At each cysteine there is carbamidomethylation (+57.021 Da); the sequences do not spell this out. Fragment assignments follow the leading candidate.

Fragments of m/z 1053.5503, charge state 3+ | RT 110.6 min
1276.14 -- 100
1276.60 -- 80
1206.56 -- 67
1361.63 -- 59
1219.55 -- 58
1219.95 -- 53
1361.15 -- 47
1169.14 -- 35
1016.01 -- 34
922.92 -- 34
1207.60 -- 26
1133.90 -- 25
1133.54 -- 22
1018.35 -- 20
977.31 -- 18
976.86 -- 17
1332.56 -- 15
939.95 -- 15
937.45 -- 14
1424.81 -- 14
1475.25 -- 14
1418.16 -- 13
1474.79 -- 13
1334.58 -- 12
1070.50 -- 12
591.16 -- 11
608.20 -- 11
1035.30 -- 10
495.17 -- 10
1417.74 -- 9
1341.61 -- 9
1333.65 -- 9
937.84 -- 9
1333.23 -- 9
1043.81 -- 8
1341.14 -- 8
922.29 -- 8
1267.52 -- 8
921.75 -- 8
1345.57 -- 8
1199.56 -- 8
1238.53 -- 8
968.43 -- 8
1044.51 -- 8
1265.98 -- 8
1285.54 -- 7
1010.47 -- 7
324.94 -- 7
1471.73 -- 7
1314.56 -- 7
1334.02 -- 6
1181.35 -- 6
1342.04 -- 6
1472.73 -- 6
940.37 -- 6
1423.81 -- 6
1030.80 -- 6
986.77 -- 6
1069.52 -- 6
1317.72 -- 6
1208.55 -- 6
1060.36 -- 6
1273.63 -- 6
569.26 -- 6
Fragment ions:
569.26	y5
1206.56	y10
1334.58	y11 +Q
1471.73	y12 +H
937.45	y16(2+)
1133.90	y19(2+) +YND
1169.14	y20(2+) +A
1219.55	y21(2+) +T
1276.14	y22(2+) +I
1332.56	y23(2+) +I
1361.63	y24(2+) +G
1418.16	y25(2+) +L
1475.25	y26(2+) +N
1016.01	y27(3+) +P
495.17	b5
608.20	b6 +I
1285.54	b12
977.31	b18(2+)
1317.72	y11-17
1207.60	y10+i
1472.73	y12+i
Top hit: IPNLGIITAYNDMLSAHQPFETYPAIIR
Posterior probability: 60%
Other contenders: IPNIGIITAYNDMLSAHQPFETYPAIIR (confidence 30%)
These differ only by I and L, which have the same mass.
Observed mass: 3157.629 Da

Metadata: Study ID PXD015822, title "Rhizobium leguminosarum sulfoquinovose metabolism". Organism(s): Rhizobium cf. leguminosarum. The sample: material: whole cell lysate; treatment: sulfoquinovose. Enzymatic digestion was performed using trypsin. Tandem mass spectra were obtained on LTQ Orbitrap Elite by means of CID fragmentation. Fragments were measured at unit resolution, so match them within 0.5 m/z.